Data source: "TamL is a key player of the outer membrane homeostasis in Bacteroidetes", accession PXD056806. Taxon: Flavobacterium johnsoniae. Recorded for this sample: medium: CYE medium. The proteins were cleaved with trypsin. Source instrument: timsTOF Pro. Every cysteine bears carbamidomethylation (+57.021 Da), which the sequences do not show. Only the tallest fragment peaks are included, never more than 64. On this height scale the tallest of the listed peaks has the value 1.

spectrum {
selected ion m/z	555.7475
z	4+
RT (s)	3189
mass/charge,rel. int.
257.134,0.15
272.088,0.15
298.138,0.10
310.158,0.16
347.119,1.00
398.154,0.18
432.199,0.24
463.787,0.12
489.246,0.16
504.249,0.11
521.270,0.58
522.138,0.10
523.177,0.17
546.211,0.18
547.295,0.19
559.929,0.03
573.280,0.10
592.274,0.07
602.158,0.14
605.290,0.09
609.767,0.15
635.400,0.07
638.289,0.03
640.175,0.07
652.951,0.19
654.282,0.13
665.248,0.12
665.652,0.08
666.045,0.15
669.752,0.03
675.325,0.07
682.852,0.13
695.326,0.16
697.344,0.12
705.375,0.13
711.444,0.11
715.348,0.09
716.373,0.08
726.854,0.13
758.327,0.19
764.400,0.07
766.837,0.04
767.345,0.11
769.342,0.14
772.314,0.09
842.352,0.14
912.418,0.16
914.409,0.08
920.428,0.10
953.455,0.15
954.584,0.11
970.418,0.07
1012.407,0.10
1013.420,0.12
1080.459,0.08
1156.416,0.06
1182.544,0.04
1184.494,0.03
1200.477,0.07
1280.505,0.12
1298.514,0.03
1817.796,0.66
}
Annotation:
m/z 521.270: y4
m/z 920.428: y7 +HFD
m/z 1080.459: y8 +C
m/z 766.837: y12^2
m/z 1817.796: y15 +DGI
m/z 504.249: y4-17
m/z 758.327: y12-17^2
m/z 298.138: b3-18
m/z 347.119: SSDG internal
Leading candidate: DISSDGISEVHCHFDPYNK 90%
Mods: only the fixed ones; Calculated mass: 2218.9589 Da; Mass error: +0.9 ppm; Bond coverage: 5 of 18; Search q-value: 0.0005; Protein match: Membrane fusion protein, cobalt-zinc-cadmium efflux system (SAMN05444388_1254, A0A1M6Y228); Protein positions: 279-297; Organism: Flavobacterium johnsoniae; Order not fixed by the main ion series: D1-S4, D5-I7, S8-H11, H13-D15, P16-K19